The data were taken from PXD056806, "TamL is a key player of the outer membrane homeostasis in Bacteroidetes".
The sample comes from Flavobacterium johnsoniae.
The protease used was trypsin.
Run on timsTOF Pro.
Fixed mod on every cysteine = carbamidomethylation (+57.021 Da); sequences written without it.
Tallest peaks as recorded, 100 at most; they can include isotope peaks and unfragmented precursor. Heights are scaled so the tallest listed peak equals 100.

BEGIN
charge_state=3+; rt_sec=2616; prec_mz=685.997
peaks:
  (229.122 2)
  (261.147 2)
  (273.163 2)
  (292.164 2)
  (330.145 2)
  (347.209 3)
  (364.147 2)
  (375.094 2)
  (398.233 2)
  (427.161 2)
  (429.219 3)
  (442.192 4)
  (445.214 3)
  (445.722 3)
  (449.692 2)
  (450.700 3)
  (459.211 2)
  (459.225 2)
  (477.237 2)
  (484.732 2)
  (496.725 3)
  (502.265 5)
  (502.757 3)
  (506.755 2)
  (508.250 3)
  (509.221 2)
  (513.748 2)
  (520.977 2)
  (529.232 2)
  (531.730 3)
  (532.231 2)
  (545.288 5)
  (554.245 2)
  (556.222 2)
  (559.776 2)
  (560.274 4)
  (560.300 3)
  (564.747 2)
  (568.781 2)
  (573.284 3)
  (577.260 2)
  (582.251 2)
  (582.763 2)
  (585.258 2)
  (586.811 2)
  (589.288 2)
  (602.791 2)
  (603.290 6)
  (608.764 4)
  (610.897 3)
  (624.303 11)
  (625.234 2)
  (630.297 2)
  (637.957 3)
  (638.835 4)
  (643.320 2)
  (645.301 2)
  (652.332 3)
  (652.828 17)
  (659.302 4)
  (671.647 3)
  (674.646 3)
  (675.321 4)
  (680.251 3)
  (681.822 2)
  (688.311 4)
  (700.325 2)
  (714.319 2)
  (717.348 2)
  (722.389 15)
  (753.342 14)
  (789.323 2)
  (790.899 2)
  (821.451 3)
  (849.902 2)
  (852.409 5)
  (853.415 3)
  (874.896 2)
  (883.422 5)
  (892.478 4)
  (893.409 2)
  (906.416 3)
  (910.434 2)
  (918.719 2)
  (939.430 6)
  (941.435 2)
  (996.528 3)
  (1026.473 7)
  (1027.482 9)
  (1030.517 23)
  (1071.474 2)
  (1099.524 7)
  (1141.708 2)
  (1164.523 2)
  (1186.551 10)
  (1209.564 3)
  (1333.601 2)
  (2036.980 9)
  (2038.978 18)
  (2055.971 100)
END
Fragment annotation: 292.164 -> b2 | 429.219 -> b3 | 450.700 -> b7-NH3(2+) | 459.211 -> b7(2+) | 459.225 -> y4-H2O | 477.237 -> y4 | 506.755 -> b8-H2O(2+) | 513.748 -> y9(2+) | 602.791 -> b10(2+) | 624.303 -> y5 | 643.320 -> b11-H2O(2+) | 652.332 -> b11(2+) | 700.325 -> y12-NH3(2+) | 753.342 -> y6 | 852.409 -> y7 | 853.415 -> y7 13C | 939.430 -> y8 | 1026.473 -> y9 | 1027.482 -> y9 13C | 1030.517 -> b8 | 1099.524 -> b9-H2O | 1186.551 -> b10-H2O | 2055.971 -> p
First choice: YKHNPNYLSSVEFDTNK (confidence 99%)
Theoretical neutral mass: 2054.9698 Da; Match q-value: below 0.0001; Observed mass: 2054.969 Da